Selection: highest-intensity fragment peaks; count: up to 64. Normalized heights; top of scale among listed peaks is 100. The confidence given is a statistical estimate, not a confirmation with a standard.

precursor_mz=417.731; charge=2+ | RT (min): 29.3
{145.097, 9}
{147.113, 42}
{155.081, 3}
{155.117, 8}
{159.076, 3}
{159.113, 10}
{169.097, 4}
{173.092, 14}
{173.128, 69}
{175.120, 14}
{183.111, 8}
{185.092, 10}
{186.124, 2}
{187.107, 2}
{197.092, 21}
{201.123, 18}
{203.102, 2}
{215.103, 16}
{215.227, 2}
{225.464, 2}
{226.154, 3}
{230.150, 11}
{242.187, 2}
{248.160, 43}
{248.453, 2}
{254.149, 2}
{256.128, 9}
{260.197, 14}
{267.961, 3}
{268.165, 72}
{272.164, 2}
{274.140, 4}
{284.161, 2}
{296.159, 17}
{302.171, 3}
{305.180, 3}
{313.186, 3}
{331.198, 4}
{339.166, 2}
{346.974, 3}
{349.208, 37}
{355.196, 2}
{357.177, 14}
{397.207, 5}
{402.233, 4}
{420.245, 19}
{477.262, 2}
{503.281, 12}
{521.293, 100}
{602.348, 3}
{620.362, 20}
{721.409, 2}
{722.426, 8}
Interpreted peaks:
521.293  y5+
173.128  int TV-CO
248.160  y2+
147.113  y1+
349.208  y3+
197.092  b2-H2O+
620.362  y6+
420.245  y4+
201.123  int TV
296.159  b3-H2O+
215.103  b2+
173.092  int TA
503.281  y5-H2O+
230.150  y2-H2O+
185.092  int TT-H2O
145.097  int TA-CO
256.128  int TAT-H2O
183.111  int TV-H2O
397.207  b4-H2O+
402.233  y4-H2O+
274.140  int TAT
331.198  y3-H2O+
602.348  y6-H2O+
155.081  int TA-H2O
302.171  y6-NH3++
721.409  y7+
203.102  int TT
187.107  a2+
ID: [Acetyl]-ATVTATTK (prob. 0.99)
PTMs: acetylation on the N-terminus
Molecular formula: C35H63N9O14
Explained intensity: 73%
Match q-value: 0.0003
Precursor neutral mass: 833.447 Da

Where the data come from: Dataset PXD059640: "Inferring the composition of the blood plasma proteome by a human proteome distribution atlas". Taxon: Homo sapiens. The peptides result from digestion with trypsin. Peptides were fragmented with HCD and the spectra were recorded on Q Exactive.